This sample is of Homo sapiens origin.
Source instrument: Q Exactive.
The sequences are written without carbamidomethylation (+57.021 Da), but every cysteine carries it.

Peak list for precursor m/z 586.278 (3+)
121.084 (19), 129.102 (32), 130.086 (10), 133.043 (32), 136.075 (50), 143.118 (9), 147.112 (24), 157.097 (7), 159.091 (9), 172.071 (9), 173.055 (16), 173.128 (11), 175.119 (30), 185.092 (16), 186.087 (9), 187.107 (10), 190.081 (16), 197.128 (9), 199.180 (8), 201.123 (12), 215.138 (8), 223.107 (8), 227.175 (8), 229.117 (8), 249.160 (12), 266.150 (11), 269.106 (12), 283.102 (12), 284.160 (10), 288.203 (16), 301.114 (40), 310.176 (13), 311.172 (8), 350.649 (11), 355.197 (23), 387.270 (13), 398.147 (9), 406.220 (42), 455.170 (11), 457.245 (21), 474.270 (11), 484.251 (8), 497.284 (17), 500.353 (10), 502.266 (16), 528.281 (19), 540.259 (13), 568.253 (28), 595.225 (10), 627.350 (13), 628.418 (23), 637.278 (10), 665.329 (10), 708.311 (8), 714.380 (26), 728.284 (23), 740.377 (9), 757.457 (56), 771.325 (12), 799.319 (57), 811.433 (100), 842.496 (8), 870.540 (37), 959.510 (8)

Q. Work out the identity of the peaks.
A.
- y1 +K, 147.112
- y2 +Y, 310.176
- y3 +F, 457.245
- y4 +A, 528.281
- y5 +V, 627.350
- y6 +S, 714.380
- y7 +P, 811.433
- y7^2, 406.220
- b2 +MH, 269.106
- b3 +E, 398.147
- b4 +G, 455.170
- b5 +I, 568.253
- b6 +C, 728.284
- b7 +A, 799.319
- y1-H2O, 129.102
- y1-NH3, 130.086
- a5, 540.259
- a7, 771.325
- int PSV-H2O, 266.150
- int PSV, 284.160
- int PSVA, 355.197
- int PSVAF, 502.266
- int PSVAFY, 665.329
- Imm-C(cam), 133.043
- Imm-Y, 136.075

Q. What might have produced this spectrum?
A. MHEGICAFPSVAFYK (prob. 0.99)

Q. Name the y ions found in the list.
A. y1, y2, y3, y4, y5, y6 and y7.

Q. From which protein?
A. 3'-5' exoribonuclease HELZ2 (HELZ2, Q9BYK8), residues 2674 to 2688.

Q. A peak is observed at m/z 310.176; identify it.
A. The peak at m/z 310.176 is y2: the last 2 residues (YK), charge 1+.